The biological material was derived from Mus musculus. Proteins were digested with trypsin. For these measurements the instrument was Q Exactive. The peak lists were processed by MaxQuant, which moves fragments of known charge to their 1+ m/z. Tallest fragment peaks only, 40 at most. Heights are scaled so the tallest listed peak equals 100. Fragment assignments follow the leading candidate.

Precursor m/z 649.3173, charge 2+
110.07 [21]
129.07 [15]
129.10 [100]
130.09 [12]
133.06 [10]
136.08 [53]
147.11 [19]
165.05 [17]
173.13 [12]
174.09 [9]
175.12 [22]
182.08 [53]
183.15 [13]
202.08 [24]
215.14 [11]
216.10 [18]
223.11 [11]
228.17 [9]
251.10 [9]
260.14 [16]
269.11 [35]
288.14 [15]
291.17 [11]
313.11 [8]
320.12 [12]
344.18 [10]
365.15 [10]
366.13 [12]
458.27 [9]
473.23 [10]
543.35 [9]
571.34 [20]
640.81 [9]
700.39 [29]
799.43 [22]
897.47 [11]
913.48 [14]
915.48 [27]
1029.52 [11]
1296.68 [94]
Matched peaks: 182.08: y1; 269.11: y2; 228.17: b2; 458.27: b4; 571.34: b5; 700.39: b6; 915.48: b8; 1029.52: b9; 251.10: y2-H2O; 365.15: y3-H2O; 366.13: y3-NH3; 897.47: b8-H2O; 543.35: a5; 344.18: internal TEL; 136.08: imm(Y)
Call: KVTELESQNSY
Reliability: secure
Calculated monoisotopic mass: 1296.6198 Da
Error: +0.2 ppm
Intensity explained: 37%
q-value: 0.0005
From protein: Coiled-coil domain-containing protein 54 (Ccdc54, Q9DAL3)
Location: 139-149
Organism: Mus musculus
Neutral mass: 1296.620 Da